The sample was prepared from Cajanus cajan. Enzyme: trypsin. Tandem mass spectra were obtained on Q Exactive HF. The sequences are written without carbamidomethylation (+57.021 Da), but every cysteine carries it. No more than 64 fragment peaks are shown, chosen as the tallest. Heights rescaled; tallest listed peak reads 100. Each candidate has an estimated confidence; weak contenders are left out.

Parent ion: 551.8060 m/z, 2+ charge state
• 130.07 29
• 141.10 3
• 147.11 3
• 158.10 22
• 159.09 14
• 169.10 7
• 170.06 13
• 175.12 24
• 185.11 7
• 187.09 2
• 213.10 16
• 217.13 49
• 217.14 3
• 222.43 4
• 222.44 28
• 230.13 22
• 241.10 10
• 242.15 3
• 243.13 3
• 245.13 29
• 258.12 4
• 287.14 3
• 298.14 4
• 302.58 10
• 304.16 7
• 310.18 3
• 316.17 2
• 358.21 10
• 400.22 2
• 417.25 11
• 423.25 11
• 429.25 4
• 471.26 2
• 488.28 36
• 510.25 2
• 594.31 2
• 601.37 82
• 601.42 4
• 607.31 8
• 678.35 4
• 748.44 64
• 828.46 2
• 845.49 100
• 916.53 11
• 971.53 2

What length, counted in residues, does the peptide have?
A total of 9 residues.

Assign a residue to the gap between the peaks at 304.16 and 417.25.
Subtraction gives 113.09, which matches the residue mass of leucine or isoleucine (L/I) (113.08).

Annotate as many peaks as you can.
y7 845.49 | y5 601.37 | y6 748.44 | PF-28 internal 217.13 | y4 488.28 | PF internal 245.13 | y1 175.12 | a2 230.13 | immonium W 159.09 | y8 916.53 | y3 417.25 | y7^2+ 423.25 | PFL internal 358.21 | AP internal 169.10 | y2 304.16 | APFL internal 429.25 | b2 258.12 | y2-17 287.14 | AP-28 internal 141.10 | LE internal 243.13 | y7-17 828.46 | y3-17 400.22 | y4-17 471.26 | APF internal 316.17

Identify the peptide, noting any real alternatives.
WAPFLALER
Confidence: secure, 99%

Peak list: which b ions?
b2.

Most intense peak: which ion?
Assignment for m/z 845.49: y7, i.e. the last 7 residues (PFLALER), charge 1+.

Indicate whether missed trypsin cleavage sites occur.
There are none.